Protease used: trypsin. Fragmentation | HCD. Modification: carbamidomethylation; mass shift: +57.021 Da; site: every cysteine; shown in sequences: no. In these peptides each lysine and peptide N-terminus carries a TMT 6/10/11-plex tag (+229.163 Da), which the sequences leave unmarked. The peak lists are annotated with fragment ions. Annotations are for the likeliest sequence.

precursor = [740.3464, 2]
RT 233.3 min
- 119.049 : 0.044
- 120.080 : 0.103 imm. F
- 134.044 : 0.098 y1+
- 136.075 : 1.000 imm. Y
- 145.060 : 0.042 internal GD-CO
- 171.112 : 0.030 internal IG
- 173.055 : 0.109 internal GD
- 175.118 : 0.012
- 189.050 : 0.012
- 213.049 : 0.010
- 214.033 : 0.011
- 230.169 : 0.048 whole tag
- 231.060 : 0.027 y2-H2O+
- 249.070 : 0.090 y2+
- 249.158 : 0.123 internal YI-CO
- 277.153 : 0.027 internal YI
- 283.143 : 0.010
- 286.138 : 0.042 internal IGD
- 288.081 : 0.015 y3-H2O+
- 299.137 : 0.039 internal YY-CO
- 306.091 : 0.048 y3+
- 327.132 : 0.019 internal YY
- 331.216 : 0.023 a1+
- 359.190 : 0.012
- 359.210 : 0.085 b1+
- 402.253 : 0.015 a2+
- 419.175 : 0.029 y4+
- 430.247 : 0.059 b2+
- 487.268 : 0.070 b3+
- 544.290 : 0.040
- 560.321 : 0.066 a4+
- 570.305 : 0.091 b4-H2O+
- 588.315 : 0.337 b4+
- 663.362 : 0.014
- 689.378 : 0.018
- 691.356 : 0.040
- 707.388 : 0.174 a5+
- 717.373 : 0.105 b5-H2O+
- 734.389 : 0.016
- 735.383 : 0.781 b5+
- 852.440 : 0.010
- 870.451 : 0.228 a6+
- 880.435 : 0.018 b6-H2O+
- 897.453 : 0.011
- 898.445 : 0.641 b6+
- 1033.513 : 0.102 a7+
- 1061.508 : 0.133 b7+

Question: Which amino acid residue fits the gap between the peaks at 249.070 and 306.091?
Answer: Observed difference: 57.021. Matching residue: glycine (G). Residue mass: 57.021.

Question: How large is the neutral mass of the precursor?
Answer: That works out to 1478.678 Da: (m/z − 1.00728) × 2.

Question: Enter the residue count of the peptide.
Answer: 11 residues.

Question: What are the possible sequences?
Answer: EAGTFYYIGDD
Certainty: 99%